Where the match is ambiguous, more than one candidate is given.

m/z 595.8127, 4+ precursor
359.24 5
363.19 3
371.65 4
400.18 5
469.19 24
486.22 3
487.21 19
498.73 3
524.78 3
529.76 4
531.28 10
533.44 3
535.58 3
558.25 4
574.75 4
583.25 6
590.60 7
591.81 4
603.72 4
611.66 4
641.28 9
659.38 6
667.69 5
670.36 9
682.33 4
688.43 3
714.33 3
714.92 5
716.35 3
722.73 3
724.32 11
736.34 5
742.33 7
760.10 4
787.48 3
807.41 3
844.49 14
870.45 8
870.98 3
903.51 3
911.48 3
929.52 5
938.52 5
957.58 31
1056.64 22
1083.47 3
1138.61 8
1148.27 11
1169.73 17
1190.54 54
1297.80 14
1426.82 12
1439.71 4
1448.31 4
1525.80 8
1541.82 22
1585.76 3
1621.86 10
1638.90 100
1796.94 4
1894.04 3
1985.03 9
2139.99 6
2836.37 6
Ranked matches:
* SPSSQPGTPDEQLVLGKKGDIAR (prob. 99%)
Formula: C101H170N30O36
Mass error: -7.4 ppm
Protein: Ermin (Ermn, Q5RJL0)
Position in protein: 228-250
Neutral mass: 2379.222 Da
Annotated peaks:
y3 359.24
internal PSSQ 400.18
b5-H2O 469.19
internal DEQL 486.22
b5 487.21
y5 531.28
b7 641.28
y6 659.38
internal PDEQLV 682.33
a8 714.33
b8-H2O 724.32
b8 742.33
y7 787.48
y8 844.49
y16²⁺ 870.45
y18-H2O²⁺ 938.52
y9 957.58
y10 1056.64
b11 1083.47
y22-NH3²⁺ 1138.61
y11 1169.73
y12 1297.80
y13 1426.82
y14 1541.82
y15-NH3 1621.86
y15 1638.90
y17 1796.94
y18 1894.04

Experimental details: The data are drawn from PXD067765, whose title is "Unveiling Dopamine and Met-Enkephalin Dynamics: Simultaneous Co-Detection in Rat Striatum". Organism(s): Rattus norvegicus. The sample: material: striatal slice releasate; extract: C18 microbead capture. The peptides were not produced by a protease digestion step. Acquisition instrument: timsTOF Pro 2.